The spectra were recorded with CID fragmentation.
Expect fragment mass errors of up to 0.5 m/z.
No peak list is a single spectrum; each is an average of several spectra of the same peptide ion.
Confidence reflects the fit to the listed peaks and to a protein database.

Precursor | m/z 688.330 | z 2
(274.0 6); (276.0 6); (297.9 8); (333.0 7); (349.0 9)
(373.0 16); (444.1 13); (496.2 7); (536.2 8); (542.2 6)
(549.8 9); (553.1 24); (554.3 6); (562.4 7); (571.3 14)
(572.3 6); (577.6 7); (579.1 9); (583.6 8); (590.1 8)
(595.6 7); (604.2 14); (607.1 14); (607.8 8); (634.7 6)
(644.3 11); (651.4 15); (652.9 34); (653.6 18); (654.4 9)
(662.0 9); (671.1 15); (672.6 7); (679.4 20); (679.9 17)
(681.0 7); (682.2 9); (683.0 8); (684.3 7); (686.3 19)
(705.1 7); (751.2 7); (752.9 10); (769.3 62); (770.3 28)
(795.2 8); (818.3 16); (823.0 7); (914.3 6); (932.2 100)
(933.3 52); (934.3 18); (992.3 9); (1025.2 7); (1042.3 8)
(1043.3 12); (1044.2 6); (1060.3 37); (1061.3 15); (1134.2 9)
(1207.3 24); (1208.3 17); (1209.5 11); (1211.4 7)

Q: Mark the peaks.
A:
349.0 y3 +TTK
496.2 y4 +F
553.1 y5 +G
682.2 y6 +E
769.3 y7 +S
932.2 y8 +Y
1060.3 y9 +Q
1207.3 y10 +F
604.2 y10(2+)
652.9 y11(2+) +P
444.1 b4
607.1 b5 +Y
536.2 y5-NH3
751.2 y7-H2O
914.3 y8-H2O
1042.3 y9-H2O
1043.3 y9-NH3
297.9 b3-H2O
590.1 b5-NH3
1211.4 b11-H2O
579.1 a5
795.2 a7
679.4 parent-H2O(2+)
770.3 y7+i
933.3 y8+i
1044.2 y9-NH3+i
1061.3 y9+i
1208.3 y10+i

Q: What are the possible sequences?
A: APFQYSEGFTTK 99%

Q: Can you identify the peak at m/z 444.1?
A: For m/z 444.1, the assignment is b4: the first 4 residues (APFQ), charge 1+.